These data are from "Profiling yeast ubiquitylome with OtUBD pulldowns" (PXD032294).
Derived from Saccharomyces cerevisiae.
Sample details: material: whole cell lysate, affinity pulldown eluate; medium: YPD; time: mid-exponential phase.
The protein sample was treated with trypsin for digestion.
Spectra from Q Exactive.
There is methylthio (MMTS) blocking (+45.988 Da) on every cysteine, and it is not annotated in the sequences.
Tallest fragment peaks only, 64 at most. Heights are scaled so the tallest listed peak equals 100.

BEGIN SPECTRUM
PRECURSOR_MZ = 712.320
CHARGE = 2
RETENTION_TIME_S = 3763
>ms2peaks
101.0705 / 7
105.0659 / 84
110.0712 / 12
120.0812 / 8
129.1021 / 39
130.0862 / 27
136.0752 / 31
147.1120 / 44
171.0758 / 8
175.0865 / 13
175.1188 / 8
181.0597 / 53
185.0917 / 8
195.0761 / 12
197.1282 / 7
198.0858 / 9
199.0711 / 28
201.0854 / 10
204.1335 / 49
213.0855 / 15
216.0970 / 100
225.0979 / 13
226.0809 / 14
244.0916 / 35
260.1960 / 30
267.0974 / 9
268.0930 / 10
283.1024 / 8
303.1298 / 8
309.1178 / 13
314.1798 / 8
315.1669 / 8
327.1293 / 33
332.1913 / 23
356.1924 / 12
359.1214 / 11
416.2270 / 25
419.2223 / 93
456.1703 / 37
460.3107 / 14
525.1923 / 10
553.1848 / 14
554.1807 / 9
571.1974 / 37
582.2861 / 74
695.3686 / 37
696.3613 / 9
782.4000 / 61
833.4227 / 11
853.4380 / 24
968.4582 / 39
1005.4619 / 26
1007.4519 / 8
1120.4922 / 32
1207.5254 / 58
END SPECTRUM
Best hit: (-17.03)-QTNEDASLYSQGK - very high
Modifications: cyclisation to pyroglutamate on the N-terminus
Formula: C59H90N16O25
Cleavages seen: 11 of 12
Species: Saccharomyces cerevisiae
Identified fragments:
101.0705 → Imm-Q
129.1021 → y1-H2O
130.0862 → y1-NH3
136.0752 → Imm-Y
147.1120 → y1
185.0917 → a2
195.0761 → b2-H2O
198.0858 → TN-H2O internal
204.1335 → y2
213.0855 → b2
216.0970 → TN internal
226.0809 → NE-H2O internal
244.0916 → NE internal
309.1178 → b3-H2O
314.1798 → y3-H2O
315.1669 → y3-NH3
327.1293 → b3
332.1913 → y3
419.2223 → y4
456.1703 → b4
553.1848 → b5-H2O
571.1974 → b5
582.2861 → y5
695.3686 → y6
782.4000 → y7
853.4380 → y8
968.4582 → y9